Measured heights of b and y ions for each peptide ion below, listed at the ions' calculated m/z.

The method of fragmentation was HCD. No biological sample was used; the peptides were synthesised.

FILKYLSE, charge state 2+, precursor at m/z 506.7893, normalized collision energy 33
148.060 42 y1
235.092 61 y2
261.160 41 b2
348.177 4 y3
374.244 6 b3
502.339 5 b4
511.240 17 y4
639.335 36 y5
665.402 13 b5
752.419 100 y6
778.486 8 b6
865.503 11 y7

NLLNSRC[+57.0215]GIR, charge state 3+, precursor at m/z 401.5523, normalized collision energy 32
175.119 23 y1
228.134 8 b2
288.203 2 y2
331.182 2 y5^2
341.218 1 b3
345.224 6 y3
374.698 14 y6^2
431.719 70 y7^2
488.261 100 y8^2
505.255 10 y4
544.803 17 y9^2

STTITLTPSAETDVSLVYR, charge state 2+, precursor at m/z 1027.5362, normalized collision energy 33
175.119 5 y1
290.135 4 b3
338.182 4 y2
403.219 4 b4
437.251 3 y3
504.266 9 b5
550.335 2 y4
637.367 7 y5
668.841 5 y12^2
718.398 4 b7
736.435 15 y6
851.462 3 y7
952.510 7 y8
1081.552 5 y9
1152.589 4 y10
1239.622 6 y11
1336.674 100 y12
1437.722 26 y13
1550.806 7 y14
1651.854 6 y15